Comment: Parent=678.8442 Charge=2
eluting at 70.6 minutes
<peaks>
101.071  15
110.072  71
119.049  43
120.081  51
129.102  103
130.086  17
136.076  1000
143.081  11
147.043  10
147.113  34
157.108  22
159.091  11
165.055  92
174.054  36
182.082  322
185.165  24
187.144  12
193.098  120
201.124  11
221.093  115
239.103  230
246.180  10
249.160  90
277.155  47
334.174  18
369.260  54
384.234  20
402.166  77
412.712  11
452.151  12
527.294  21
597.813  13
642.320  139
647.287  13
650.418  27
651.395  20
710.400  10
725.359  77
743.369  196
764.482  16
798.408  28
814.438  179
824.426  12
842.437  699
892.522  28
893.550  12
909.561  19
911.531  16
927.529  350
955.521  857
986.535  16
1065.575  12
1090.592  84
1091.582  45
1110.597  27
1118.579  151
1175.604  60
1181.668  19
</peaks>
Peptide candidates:
- RQIEDTVLYGY [99%]
Mods: none | Matched intensity: 81% | Cleavages seen: 7 of 10 | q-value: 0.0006 | Species: Homo sapiens | Residues whose order the peaks leave open: R1-E4
Matched peaks:
<peaks>
101.071  15 <immonium Q>
110.072  71 <?>
119.049  43 <?>
120.081  51 <?>
129.102  103 <?>
130.086  17 <?>
136.076  1000 <immonium Y>
143.081  11 <?>
147.043  10 <?>
147.113  34 <?>
157.108  22 <?>
159.091  11 <?>
165.055  92 <?>
174.054  36 <?>
182.082  322 <y1>
185.165  24 <?>
187.144  12 <?>
193.098  120 <?>
201.124  11 <internal TV>
221.093  115 <y2-H2O>
239.103  230 <y2>
246.180  10 <?>
249.160  90 <internal LY-CO>
277.155  47 <internal LY>
334.174  18 <internal LYG>
369.260  54 <?>
384.234  20 <?>
402.166  77 <y3>
412.712  11 <?>
452.151  12 <?>
527.294  21 <b4>
597.813  13 <?>
642.320  139 <b5>
647.287  13 <?>
650.418  27 <?>
651.395  20 <?>
710.400  10 <?>
725.359  77 <b6-H2O>
743.369  196 <b6>
764.482  16 <?>
798.408  28 <?>
814.438  179 <a7>
824.426  12 <b7-H2O>
842.437  699 <b7>
892.522  28 <?>
893.550  12 <?>
909.561  19 <?>
911.531  16 <?>
927.529  350 <a8>
955.521  857 <b8>
986.535  16 <?>
1065.575  12 <?>
1090.592  84 <a9>
1091.582  45 <?>
1110.597  27 <?>
1118.579  151 <b9>
1175.604  60 <b10>
1181.668  19 <?>
</peaks>

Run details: Species: Homo sapiens. Digestion protocol: none (no protease). MS/MS acquired on orbitrap.